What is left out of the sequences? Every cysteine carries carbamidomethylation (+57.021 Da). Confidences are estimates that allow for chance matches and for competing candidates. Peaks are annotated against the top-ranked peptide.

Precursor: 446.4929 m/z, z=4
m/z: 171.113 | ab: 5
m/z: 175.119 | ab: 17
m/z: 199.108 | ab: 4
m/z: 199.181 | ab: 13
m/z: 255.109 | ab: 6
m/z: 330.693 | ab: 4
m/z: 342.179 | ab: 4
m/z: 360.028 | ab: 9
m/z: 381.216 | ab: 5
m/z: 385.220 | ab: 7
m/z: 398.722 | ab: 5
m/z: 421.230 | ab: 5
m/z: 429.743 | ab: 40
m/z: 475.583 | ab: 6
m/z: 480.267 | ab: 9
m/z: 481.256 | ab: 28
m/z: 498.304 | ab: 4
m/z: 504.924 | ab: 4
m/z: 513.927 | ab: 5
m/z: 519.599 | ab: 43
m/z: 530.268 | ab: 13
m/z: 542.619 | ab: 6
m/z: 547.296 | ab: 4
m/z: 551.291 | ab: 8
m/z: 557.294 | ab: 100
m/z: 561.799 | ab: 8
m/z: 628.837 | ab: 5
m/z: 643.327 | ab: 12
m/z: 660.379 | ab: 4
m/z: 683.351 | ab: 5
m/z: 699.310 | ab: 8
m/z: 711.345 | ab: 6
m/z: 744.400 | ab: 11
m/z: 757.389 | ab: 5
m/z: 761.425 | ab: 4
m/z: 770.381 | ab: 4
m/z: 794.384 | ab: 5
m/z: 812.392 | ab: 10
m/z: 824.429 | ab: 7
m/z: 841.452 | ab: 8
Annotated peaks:
* 557.294 = y13(3+)
* 519.599 = y12(3+)
* 429.743 = y7(2+)
* 481.256 = y11(3+)
* 175.119 = y1
* 199.181 = a2
* 530.268 = y4-NH3
* 643.327 = y10(2+)
* 744.400 = y6-NH3
* 480.267 = y8(2+)
* 841.452 = y7-NH3
* 561.799 = y9(2+)
* 385.220 = int. LDR
* 824.429 = b6
* 421.230 = y7-NH3(2+)
* 381.216 = y6(2+)
* 171.113 = int. TP-CO
* 330.693 = y5(2+)
* 199.108 = int. TP
* 770.381 = y12-NH3(2+)
* 498.304 = b4
* 547.296 = y4
* 660.379 = y5
* 761.425 = y6
Putative peptide: ILDRYYTPTISRER
Est. probability: 99%
Formula: C79H127N23O24
Theoretical neutral mass: 1781.9424 Da
Share of listed intensity explained: 79%
Cleavages seen: 11 of 13
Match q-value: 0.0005
Protein match: Proteasome subunit beta type-2 (Psmb2, Q9R1P3)
Species: Mus musculus
Neutral mass: 1781.942 Da

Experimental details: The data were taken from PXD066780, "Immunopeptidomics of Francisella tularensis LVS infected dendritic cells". No digest: the peptides were measured without adding a protease. Measurements were performed with Q Exactive as the instrument.